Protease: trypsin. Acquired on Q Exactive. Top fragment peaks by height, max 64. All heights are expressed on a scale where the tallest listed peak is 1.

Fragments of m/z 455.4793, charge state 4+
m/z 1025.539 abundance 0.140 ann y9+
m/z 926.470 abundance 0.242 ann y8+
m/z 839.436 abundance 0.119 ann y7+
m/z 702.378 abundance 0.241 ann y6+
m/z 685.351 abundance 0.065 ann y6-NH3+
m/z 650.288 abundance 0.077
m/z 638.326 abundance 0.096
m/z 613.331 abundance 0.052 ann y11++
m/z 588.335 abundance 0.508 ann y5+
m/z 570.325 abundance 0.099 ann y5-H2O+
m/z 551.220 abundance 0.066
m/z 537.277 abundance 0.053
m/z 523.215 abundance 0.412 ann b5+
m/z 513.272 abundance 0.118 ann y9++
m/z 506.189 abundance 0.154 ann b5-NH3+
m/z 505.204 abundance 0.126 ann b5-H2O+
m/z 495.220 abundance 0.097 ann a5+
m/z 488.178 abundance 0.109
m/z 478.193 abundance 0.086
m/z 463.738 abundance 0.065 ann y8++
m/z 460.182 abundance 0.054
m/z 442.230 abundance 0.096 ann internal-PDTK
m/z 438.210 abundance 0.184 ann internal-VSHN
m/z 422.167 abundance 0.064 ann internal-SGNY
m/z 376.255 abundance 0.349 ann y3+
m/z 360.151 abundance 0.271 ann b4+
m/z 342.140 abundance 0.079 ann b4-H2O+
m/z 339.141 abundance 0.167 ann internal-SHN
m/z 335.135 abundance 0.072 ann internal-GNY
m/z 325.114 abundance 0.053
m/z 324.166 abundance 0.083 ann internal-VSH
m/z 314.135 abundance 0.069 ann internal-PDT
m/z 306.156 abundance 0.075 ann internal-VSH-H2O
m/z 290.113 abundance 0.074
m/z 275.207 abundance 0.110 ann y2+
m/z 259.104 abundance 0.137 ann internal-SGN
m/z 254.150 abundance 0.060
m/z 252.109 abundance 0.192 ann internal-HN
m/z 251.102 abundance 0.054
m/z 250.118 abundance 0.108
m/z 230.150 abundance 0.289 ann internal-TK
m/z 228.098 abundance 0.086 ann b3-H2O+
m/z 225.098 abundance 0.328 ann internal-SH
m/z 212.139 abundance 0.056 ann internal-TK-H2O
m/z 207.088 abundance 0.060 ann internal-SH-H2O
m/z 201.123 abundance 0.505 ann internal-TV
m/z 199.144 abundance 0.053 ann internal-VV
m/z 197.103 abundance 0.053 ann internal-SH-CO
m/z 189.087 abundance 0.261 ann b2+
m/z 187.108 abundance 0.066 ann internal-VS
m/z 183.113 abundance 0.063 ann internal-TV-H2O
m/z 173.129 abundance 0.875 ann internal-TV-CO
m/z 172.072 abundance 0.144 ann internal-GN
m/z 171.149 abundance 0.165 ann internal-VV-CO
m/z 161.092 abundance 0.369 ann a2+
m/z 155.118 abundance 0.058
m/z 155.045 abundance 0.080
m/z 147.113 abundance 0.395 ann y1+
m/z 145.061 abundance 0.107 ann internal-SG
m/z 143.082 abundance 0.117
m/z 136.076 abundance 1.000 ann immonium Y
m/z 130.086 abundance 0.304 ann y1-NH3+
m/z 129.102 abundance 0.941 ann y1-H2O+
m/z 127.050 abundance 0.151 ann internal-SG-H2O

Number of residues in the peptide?
17 amino acid residues.

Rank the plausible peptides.
TSGNYATVVSHNPDTKK (99%)

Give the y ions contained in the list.
y1, y2, y3, y5, y6, y7, y8, y9 and y11.

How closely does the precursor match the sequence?
By calculation the m/z is 455.4800, which means an error of -1.5 ppm.